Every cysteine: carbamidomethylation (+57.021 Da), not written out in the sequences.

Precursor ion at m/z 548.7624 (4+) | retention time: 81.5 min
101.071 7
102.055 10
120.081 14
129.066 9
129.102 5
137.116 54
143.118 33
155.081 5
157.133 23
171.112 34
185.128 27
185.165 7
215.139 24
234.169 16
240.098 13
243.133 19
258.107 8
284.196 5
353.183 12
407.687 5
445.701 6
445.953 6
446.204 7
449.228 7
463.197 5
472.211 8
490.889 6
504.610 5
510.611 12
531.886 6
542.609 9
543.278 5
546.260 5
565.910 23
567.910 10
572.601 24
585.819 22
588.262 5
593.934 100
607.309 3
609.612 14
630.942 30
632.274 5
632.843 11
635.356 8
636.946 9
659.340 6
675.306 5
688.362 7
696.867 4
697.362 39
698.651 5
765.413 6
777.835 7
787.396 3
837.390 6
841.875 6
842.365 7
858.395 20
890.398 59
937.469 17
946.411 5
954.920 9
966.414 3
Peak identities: 407.687 = y6++, 472.211 = y7++ +E, 777.835 = y12++, 841.875 = y14++ +GA, 890.398 = y15++ +P, 593.934 = y15+++, 954.920 = y16++ +E, 636.946 = y16+++, 171.112 = b2 +VA, 284.196 = b3 +I, 858.395 = y15-CH4SO++, 946.411 = y16-NH3++, 143.118 = a2, 102.055 = imm. E, 120.081 = imm. F
Rank 1: VAIEPGAPRENDEFCKM[+15.9949]GR - 90%
Precursor error: +2.5 ppm | Matched intensity: 36% | Source protein: Sorbitol dehydrogenase (SORD, Q00796) | Organism: Homo sapiens | Residues whose order the peaks leave open: V1-A2, G6-A7, P8-D12, F14-R19

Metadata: organism=Homo sapiens. The sample: material: prostate tissue (FFPE radical prostatectomy); extract: whole cell protein extract, SAX fractionated; method: Super-SILAC spike-in reference, Q Exactive. Enzyme used for proteolysis: trypsin. Peptide fragmentation: HCD.